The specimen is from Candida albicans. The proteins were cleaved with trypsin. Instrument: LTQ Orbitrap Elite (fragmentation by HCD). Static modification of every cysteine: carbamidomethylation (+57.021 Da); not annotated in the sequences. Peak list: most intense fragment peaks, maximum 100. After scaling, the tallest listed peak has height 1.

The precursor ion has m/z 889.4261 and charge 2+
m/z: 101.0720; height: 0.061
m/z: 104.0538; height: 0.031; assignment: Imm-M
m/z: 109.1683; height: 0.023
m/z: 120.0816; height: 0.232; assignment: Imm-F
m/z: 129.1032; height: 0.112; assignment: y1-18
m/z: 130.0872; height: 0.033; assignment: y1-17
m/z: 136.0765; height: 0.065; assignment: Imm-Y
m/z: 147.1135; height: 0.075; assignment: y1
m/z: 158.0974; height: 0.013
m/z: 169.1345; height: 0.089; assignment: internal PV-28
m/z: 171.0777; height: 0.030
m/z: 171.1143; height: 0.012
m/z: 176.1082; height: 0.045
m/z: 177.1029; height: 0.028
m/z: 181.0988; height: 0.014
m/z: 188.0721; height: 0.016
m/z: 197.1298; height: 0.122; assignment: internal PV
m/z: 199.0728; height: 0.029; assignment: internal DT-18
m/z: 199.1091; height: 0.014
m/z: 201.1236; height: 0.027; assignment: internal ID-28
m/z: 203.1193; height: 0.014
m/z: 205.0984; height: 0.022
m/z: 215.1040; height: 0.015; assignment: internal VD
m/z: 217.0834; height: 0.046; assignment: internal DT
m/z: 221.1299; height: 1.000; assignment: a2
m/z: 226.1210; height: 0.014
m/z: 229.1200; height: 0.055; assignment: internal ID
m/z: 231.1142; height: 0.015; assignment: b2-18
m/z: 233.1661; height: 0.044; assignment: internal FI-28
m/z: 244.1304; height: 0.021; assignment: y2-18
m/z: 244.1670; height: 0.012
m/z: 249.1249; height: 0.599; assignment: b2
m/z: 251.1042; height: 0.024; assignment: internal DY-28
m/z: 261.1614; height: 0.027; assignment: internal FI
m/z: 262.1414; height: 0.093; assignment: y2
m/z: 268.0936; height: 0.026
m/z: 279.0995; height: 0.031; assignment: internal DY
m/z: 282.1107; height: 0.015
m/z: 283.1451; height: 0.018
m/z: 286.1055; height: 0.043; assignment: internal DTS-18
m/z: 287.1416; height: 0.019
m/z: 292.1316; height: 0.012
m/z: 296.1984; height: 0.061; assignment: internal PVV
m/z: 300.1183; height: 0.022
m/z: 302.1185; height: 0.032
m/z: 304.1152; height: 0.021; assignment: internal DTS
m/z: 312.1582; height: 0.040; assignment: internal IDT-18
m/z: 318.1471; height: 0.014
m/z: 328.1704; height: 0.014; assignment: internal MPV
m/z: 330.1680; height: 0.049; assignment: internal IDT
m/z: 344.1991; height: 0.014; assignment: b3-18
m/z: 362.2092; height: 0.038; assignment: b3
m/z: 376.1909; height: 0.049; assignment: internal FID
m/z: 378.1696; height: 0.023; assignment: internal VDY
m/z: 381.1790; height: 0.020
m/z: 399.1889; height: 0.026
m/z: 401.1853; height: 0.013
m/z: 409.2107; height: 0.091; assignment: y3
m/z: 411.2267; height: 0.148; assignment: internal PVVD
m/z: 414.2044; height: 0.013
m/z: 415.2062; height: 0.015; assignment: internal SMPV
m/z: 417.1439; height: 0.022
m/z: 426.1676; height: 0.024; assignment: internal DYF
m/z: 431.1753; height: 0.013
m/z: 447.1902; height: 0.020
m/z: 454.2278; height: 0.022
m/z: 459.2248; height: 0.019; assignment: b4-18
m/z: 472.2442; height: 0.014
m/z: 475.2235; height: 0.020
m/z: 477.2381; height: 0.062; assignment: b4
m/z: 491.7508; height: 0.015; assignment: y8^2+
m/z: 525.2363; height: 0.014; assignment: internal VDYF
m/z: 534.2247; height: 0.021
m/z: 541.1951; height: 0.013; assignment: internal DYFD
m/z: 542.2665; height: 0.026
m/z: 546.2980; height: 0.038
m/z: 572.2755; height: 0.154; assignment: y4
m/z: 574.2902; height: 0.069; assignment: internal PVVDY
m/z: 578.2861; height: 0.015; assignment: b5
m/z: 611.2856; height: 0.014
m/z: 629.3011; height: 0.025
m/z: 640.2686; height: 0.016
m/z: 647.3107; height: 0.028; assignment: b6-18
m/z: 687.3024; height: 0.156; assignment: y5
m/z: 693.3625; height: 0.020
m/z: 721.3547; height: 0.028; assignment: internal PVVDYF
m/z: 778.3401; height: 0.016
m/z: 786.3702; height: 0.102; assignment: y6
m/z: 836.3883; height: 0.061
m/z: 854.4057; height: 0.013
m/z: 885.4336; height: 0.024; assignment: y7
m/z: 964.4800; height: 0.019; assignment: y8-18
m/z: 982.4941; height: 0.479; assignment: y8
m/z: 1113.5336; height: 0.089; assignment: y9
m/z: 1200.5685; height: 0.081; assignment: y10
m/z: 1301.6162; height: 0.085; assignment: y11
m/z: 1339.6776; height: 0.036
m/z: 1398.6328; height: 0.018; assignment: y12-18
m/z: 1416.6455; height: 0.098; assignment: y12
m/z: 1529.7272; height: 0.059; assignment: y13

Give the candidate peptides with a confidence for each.
#1 TFIDTSMPVVDYFDK	0.99

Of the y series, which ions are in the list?
y1, y2, y3, y4, y5, y6, y7, y8, y9, y10, y11, y12 and y13.

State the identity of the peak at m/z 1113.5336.
Peak m/z 1113.5336 -> y9: the last 9 residues (MPVVDYFDK), charge 1+.